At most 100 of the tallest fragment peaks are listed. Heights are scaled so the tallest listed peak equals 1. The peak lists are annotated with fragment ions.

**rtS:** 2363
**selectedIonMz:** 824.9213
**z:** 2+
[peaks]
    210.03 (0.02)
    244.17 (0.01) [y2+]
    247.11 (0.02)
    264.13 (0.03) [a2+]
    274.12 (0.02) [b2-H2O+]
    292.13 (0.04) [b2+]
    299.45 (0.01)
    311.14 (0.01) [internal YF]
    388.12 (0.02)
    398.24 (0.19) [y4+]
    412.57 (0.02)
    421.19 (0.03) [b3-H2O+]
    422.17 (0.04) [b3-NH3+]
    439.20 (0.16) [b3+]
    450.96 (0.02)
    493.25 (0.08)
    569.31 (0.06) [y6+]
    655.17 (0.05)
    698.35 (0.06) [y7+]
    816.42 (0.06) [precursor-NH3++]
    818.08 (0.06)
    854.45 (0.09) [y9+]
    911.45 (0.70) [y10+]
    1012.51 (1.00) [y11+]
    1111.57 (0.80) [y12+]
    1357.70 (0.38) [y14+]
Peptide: QYFVVTGGVEGNPGPK 99%
Chemical formula: C75H113N19O23; Mass error: +1.4 ppm; Bond coverage: 10 of 15; Precursor neutral mass: 1647.828 Da; Residues the ladder does not order: Q1-Y2, G8-V9, G11-N12, P13-G14, P15-K16

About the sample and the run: The digesting enzyme was trypsin. The peptides were measured on Q Exactive.